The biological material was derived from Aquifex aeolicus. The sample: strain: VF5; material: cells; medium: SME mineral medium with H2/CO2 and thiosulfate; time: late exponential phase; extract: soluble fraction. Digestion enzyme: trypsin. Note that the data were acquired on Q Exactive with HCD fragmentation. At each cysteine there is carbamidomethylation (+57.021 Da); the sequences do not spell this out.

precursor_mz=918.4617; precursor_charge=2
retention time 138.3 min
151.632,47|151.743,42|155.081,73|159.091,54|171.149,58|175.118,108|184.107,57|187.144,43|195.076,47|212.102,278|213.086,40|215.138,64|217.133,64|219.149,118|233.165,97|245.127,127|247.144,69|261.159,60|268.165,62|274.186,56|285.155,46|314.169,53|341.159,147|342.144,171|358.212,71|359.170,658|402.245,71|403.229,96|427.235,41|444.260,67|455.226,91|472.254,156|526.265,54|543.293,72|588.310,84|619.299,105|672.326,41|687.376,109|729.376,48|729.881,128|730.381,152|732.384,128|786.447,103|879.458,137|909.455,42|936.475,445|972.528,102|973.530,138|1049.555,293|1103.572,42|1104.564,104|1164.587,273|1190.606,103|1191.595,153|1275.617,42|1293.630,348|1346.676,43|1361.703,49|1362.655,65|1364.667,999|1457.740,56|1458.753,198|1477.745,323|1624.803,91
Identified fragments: 175.118 [y1], 274.186 [y2], 403.229 [y3], 619.299 [y5], 732.384 [y6], 879.458 [y7], 936.475 [y8], 1049.555 [y9], 1164.587 [y10], 1293.630 [y11], 1364.667 [y12], 1477.745 [y13], 1624.803 [y14], 212.102 [b2], 359.170 [b3], 472.254 [b4], 543.293 [b5], 672.326 [b6], 1275.617 [y11-H2O], 195.076 [b2-NH3], 341.159 [b3-H2O], 342.144 [b3-NH3], 455.226 [b4-NH3], 526.265 [b5-NH3], 184.107 [a2], 444.260 [a4], 909.455 [precursor-H2O²⁺], 187.144 [int(IT-CO)], 215.138 [int(IT)], 217.133 [int(PF-CO)], 233.165 [int(FI-CO)], 245.127 [int(PF)], 261.159 [int(FI)], 314.169 [int(IAE)], 358.212 [int(PFI)]
Putative peptide: NPFIAEDLGFITDEVR
Match probability: 0.99
Other contenders: none
PTMs: none | Molecular formula: C83H126N20O27 | Explained intensity: 71% | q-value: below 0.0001 | Protein match: 4-alpha-glucanotransferase (malQ, O66937) | Position in protein: 328-343
Likely co-fragmented peptide: VFEPGLSMWVVADNIR/2 at m/z 916.97, with 247.144 [b2], 402.245 [y3], 588.310 [y5], 687.376 [y6], 786.447 [y7], 972.528 [y8]